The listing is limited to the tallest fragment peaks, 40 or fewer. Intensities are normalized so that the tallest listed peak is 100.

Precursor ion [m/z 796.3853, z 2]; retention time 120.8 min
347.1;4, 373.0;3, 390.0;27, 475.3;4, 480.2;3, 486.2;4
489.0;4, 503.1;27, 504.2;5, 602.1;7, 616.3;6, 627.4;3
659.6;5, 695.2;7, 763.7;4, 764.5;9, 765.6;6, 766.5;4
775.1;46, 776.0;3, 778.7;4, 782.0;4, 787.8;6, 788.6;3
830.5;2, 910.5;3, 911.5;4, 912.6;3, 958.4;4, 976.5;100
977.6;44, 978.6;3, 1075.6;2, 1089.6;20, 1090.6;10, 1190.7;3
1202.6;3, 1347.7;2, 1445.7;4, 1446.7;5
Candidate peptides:
#1 (carb)-C(cam)ADLLPDHFSFVK 85%
#2 something unlisted 15%
Modifications: carbamylation on the N-terminus and carbamidomethylation on C1
Monoisotopic mass: 1590.7501 Da
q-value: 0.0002
From protein: Chaperone protein HtpG (htpG, P46208)
Taxon: Bacillus subtilis
Neutral mass: 1590.756 Da
Order taken from the database: C1-A2, P6-D7, F9-V12
Assigned peaks: 627.4 y5, 764.5 y6 +H, 976.5 y8 +PD, 489.0 y8 2+, 1089.6 y9 +L, 1202.6 y10 +L, 602.1 y10 2+, 659.6 y11 2+ +D, 390.0 b3 +(carb)-C(cam)AD, 503.1 b4 +L, 616.3 b5 +L, 1445.7 b12, 958.4 y8-H2O, 486.2 b4-NH3, 475.3 a4, 504.2 b4 M+1, 765.6 y6 M+1, 977.6 y8 M+1, 1090.6 y9 M+1

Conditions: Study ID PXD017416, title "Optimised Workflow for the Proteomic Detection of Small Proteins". The sample comes from Bacillus subtilis subsp. subtilis str. 168. Protease used: trypsin. Fragmentation method: CID. MS2 resolution: low (0.5 m/z tolerance).